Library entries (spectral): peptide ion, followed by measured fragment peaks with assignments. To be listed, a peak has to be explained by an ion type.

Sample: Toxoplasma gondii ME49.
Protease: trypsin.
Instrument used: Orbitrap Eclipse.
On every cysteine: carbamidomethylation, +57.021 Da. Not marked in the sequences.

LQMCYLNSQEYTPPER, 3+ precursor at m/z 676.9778
136.075, 35 immonium Y
175.119, 16 y_1
216.098, 11 internal SQ
242.150, 29 b_2
249.637, 29 y_4^2
292.080, 14 internal MC
401.215, 26 y_3
455.140, 11 internal MCY
481.240, 11 y_4-17
498.268, 100 y_4
599.317, 40 y_5
696.281, 13 b_5
762.382, 44 y_6
891.420, 49 y_7
Probability correct: 99%

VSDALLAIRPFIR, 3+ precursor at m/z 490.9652
120.081, 1 immonium F
157.133, 2 internal AL-28
159.113, 10 a_2
175.119, 12 y_1
185.128, 2 internal AL
187.071, 2 internal DA
187.108, 7 b_2
199.181, 1 internal LL-28
203.066, 3 internal SD
227.175, 1 internal LL
274.104, 9 internal SDA
284.125, 2 b_3-18
298.213, 1 internal ALL
300.156, 4 internal DAL
302.135, 2 b_3
387.188, 4 internal SDAL
413.239, 1 internal DALL
436.777, 4 y_7^2
493.320, 8 y_8^2
515.302, 1 y_4-17
532.325, 7 y_4
549.862, 7 y_9^2
550.363, 9 y_9^2 isotope
585.380, 29 y_10^2
585.882, 37 y_10^2 isotope
642.894, 36 y_11^2
643.395, 50 y_11^2 isotope
671.401, 4 y_5-17
677.405, 4 y_12-18^2
686.409, 62 y_12^2
686.911, 100 y_12^2 isotope
784.484, 5 y_6-17
855.518, 13 y_7-17
872.545, 1 y_7
968.606, 8 y_8-17
985.637, 1 y_8
1081.689, 1 y_9-17
Probability correct: 99%

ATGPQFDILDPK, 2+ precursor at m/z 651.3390
101.071, 6 immonium Q
120.081, 6 immonium F
129.102, 8 y_1-18
130.086, 3 y_1-17
145.097, 6 a_2
147.113, 7 y_1
155.081, 9 b_2-18
173.092, 4 b_2
212.103, 6 b_3-18
226.119, 9 internal PQ
226.155, 12 y_2-18
244.166, 100 y_2
283.140, 6 internal GPQ
359.193, 9 y_3
373.187, 2 internal PQF
384.191, 3 internal TGPQ
430.209, 2 internal GPQF
437.215, 2 b_5-18
455.226, 3 b_5
472.277, 7 y_4
488.214, 5 internal PQFD
528.273, 4 y_9-17^2
536.787, 20 y_9^2
556.783, 2 y_10-17^2
565.298, 7 y_10^2
584.280, 2 b_6-18
585.362, 8 y_5
601.295, 3 internal PQFDI
615.819, 2 y_11^2
642.336, 2 p-18^2
699.315, 2 b_7-18
700.387, 19 y_6
717.323, 2 b_7
812.391, 4 b_8-18
847.453, 37 y_7
958.483, 7 y_8-17
975.511, 13 y_8
1040.503, 4 b_10-18
1058.509, 3 b_10
1072.567, 8 y_9
1129.585, 15 y_10
Probability correct: 99%

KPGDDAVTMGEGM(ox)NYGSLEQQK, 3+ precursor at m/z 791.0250
129.102, 22 y_1-18
136.075, 18 immonium Y
147.113, 16 y_1
173.128, 26 internal VT-28
187.071, 9 internal DA
201.125, 14 internal VT
257.126, 9 internal QQ
257.159, 9 y_2-18
258.145, 20 y_2-17
275.171, 13 y_2
319.107, 12 internal GM(ox)N
385.133, 14 internal PGDD
385.219, 20 y_3-18
386.207, 28 y_3-17
398.203, 13 b_4
403.229, 18 y_3
456.174, 15 internal PGDDA
513.227, 10 b_5
532.274, 32 y_4
555.244, 17 internal PGDDAV
584.266, 15 b_6
655.340, 12 a_7
683.339, 48 b_7
732.384, 24 y_6
766.381, 23 b_8-18
772.376, 12 y_7-17
784.387, 31 b_8
789.413, 100 y_7
915.424, 35 b_9
952.474, 29 y_8
972.444, 22 b_10
1049.487, 12 y_9-17
1066.509, 30 y_9
1101.491, 27 b_11
1158.518, 27 b_12
1392.636, 10 y_13-64
Probability correct: 99%